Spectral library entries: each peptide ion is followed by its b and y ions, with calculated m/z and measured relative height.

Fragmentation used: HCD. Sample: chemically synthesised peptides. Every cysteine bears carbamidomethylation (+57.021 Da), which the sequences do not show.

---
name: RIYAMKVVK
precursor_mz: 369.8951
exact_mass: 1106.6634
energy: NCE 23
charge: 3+
m_z: [147.1128, 173.1284, 217.1315, 237.1759, 246.1812, 252.6501, 270.1924, 302.6962, 338.2147, 345.2496, 382.2178, 419.7464, 431.7520, 433.2558, 473.3446, 476.2884, 481.2862, 504.2929, 604.3851, 635.3334, 675.4222, 763.4283, 838.4855, 862.4968]
h: [41.0, 2.0, 1.0, 10.0, 20.0, 2.0, 30.0, 14.0, 6.0, 42.0, 5.0, 2.0, 63.0, 55.0, 53.0, 14.0, 36.0, 100.0, 26.0, 70.0, 12.0, 20.0, 3.0, 7.0]
annotation: ["y1", "y3 2+", "b3 2+", "y4 2+", "y2", "b4 2+", "b2", "y5 2+", "y6 2+", "y3", "b6 2+", "y7 2+", "b7 2+", "b3", "y4", "y8 2+", "b8 2+", "b4", "y5", "b5", "y6", "b6", "y7", "b7"]

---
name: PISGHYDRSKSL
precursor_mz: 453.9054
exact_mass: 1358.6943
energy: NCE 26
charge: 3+
m_z: [110.0706, 132.1019, 211.1441, 219.1339, 246.6319, 298.1761, 434.7298, 492.2565, 503.2592, 531.7700, 571.2911, 575.2860, 590.3621, 614.8071, 631.8280, 705.3890, 868.4523]
h: [2.0, 3.0, 8.0, 3.0, 2.0, 1.0, 2.0, 2.0, 10.0, 9.0, 7.0, 100.0, 2.0, 4.0, 42.0, 4.0, 9.0]
annotation: ["imm(H)", "y1", "b2", "y2", "b5 2+", "b3", "y7 2+", "b5", "y8 2+", "y9 2+", "b10 2+", "y10 2+", "y5", "b11 2+", "y11 2+", "y6", "y7"]

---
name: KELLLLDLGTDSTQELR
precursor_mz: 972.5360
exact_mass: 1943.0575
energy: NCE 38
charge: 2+
m_z: [175.1190, 258.1448, 288.2030, 371.2289, 417.2456, 484.3130, 545.3042, 597.3970, 646.3519, 710.4811, 733.3839, 825.5081, 848.4108, 938.5921, 949.4585, 1006.4800, 1119.5641, 1234.5909, 1347.6750, 1460.7592, 1573.8431, 1686.9272]
h: [32.0, 33.0, 38.0, 56.0, 5.0, 44.0, 5.0, 31.0, 8.0, 11.0, 98.0, 13.0, 14.0, 4.0, 16.0, 80.0, 100.0, 82.0, 72.0, 45.0, 15.0, 5.0]
annotation: ["y1", "b2", "y2", "b3", "y3", "b4", "y4", "b5", "y5", "b6", "y6", "b7", "y7", "b8", "y8", "y9", "y10", "y11", "y12", "y13", "y14", "y15"]

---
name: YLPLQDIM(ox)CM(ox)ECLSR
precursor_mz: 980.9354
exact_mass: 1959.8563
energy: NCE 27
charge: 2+
m_z: [175.1190, 262.1510, 277.1547, 374.2074, 375.2350, 487.2915, 535.2657, 664.3083, 737.7933, 794.3353, 811.3437, 842.8617, 899.4037, 971.3743, 1118.4098, 1231.4938, 1346.5208, 1474.5793, 1684.7162]
h: [2.0, 4.0, 5.0, 2.0, 1.0, 1.0, 3.0, 2.0, 6.0, 1.0, 13.0, 100.0, 4.0, 5.0, 9.0, 3.0, 6.0, 5.0, 4.0]
annotation: ["y1", "y2", "b2", "b3", "y3", "b4", "y4", "y5", "y11 2+", "y12 2+", "y6", "y13 2+", "y14 2+", "y7", "y8", "y9", "y10", "y11", "y13"]

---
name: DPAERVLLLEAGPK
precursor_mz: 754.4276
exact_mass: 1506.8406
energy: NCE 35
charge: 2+
m_z: [147.1128, 213.0870, 244.1656, 284.1241, 301.1870, 372.2242, 447.7558, 501.2667, 504.2979, 548.3478, 614.3508, 648.3877, 696.9141, 727.4349, 781.4203, 840.5189, 894.5043, 939.5873, 1007.5884, 1136.6310, 1207.6681, 1264.6896]
h: [6.0, 1.0, 24.0, 2.0, 21.0, 20.0, 1.0, 5.0, 1.0, 4.0, 3.0, 1.0, 100.0, 3.0, 2.0, 2.0, 3.0, 2.0, 2.0, 5.0, 2.0, 4.0]
annotation: ["y1", "b2", "y2", "b3", "y3", "y4", "b8 2+", "y5", "b9 2+", "y10 2+", "y6", "y12 2+", "y13 2+", "y7", "b7", "y8", "b8", "y9", "b9", "b10", "b11", "b12"]

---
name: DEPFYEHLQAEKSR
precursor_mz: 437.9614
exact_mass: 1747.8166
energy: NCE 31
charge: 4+
m_z: [175.1190, 240.1329, 245.0768, 262.1510, 295.6665, 323.5139, 359.6957, 390.2459, 416.2378, 420.8826, 469.9054, 484.7672, 502.2563, 519.2885, 549.2885, 590.3256, 630.8202, 704.3544, 718.3842, 831.4683, 968.5272, 1097.5698]
h: [24.0, 3.0, 37.0, 12.0, 4.0, 4.0, 5.0, 18.0, 20.0, 11.0, 28.0, 64.0, 95.0, 16.0, 32.0, 39.0, 100.0, 91.0, 40.0, 20.0, 6.0, 5.0]
annotation: ["y1", "y6 3+", "b2", "y2", "y5 2+", "y8 3+", "y6 2+", "y3", "y7 2+", "y10 3+", "y11 3+", "y8 2+", "y12 3+", "y4", "y9 2+", "y5", "y10 2+", "y11 2+", "y6", "y7", "y8", "y9"]